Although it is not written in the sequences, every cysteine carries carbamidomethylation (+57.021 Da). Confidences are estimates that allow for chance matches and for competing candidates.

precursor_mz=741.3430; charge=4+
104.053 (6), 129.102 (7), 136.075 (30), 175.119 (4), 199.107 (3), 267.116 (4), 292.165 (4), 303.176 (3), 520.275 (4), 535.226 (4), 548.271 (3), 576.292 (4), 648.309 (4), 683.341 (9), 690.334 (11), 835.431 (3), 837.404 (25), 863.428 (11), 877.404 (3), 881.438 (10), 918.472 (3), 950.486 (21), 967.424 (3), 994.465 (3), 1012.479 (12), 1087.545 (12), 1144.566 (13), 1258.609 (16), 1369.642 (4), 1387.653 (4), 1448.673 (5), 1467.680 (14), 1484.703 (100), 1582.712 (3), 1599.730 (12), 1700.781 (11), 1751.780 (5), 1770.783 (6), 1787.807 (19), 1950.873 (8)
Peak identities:
1484.703 y(12)+
136.075 imm. Y
837.404 y(6)+
950.486 y(7)+
1787.807 y(15)+
1258.609 y(10)+
1467.680 y(12)-NH3+
1144.566 y(9)+
1012.479 b(8)+
1087.545 y(8)+
1599.730 y(13)+
690.334 y(5)+
1700.781 y(14)+
863.428 b(7)-H2O+
881.438 b(7)+
683.341 b(5)+
1950.873 y(16)+
1770.783 y(15)-NH3+
104.053 imm. M
175.119 y(1)+
1369.642 y(11)-H2O+
535.226 int PENGH
1387.653 y(11)+
648.309 int PENGHI
292.165 b(2)+
520.275 b(4)+
576.292 y(4)+
994.465 b(8)-H2O+
967.424 y(16)-NH3++
199.107 int PT
303.176 y(2)+
1582.712 y(13)-NH3+
Ranking:
* YKVEYPTMYSTDPENGHIFNCIQR: 0.98
PTMs: only the fixed ones
Intensity explained: 92%
Cleavages seen: 19 of 23
Neutral mass: 2961.343 Da

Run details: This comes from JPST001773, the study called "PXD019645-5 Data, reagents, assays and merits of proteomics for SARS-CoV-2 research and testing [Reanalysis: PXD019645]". The proteins were cleaved with trypsin. Which instrument? Orbitrap Fusion Lumos.